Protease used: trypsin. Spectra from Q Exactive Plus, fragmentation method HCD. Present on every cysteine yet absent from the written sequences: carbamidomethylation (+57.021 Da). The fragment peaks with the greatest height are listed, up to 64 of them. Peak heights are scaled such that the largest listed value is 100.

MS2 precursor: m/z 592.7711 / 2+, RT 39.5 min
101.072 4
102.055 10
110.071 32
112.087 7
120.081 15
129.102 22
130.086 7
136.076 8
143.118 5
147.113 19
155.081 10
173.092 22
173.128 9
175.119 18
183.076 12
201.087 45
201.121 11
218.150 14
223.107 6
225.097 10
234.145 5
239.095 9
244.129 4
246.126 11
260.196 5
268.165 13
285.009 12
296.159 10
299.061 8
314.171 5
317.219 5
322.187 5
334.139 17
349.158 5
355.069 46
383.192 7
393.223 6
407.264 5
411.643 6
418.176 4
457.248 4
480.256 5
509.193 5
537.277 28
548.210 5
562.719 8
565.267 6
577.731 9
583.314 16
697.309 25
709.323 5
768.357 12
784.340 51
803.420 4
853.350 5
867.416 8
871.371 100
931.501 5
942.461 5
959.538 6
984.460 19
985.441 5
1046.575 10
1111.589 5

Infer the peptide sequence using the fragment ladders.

With m/z 592.7711 and charge 2+, the precursor has a neutral mass of 1183.528 Da.

y series, reading in from the C-terminus, initial value water plus a proton (19.018):
y1 175.119: +156.101 = R
y2 322.187: +147.068 = F
y3 393.223: +71.036 = A
y4 480.256: +87.033 = S
y5 537.277: +57.021 = G
y6 697.309: +160.032 = C(+57.02)
y7 784.340: +87.031 = S
y8 871.371: +87.031 = S
y9 984.460: +113.089 = L/I
From the final y ion to the whole peptide (MH+): 200.07 = possibly A + E

We read the b series from the N-terminus, starting from a proton (1.007):
b2 201.087: +200.080 = possibly A + E
b3 314.171: +113.084 = L/I

So far the sequence reads <200.080>LSSCGSAFR, with masses in place of the unread parts. Mass does not tell L from I, so L stands for either.

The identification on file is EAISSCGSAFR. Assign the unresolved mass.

Gap 200.080 -> EA (200.080)
Total: 1183.529 Da calculated, 1183.528 Da from the precursor.

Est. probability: 99%
Labelled peaks:
- 102.055: a1
- 112.087: immonium R-17
- 120.081: immonium F
- 173.092: a2
- 175.119: y1
- 183.076: b2-18
- 201.087: b2
- 296.159: b3-18
- 314.171: b3
- 322.187: y2
- 349.158: y6^2+
- 383.192: b4-18
- 393.223: y3
- 480.256: y4
- 537.277: y5
- 697.309: y6
- 784.340: y7
- 871.371: y8
- 984.460: y9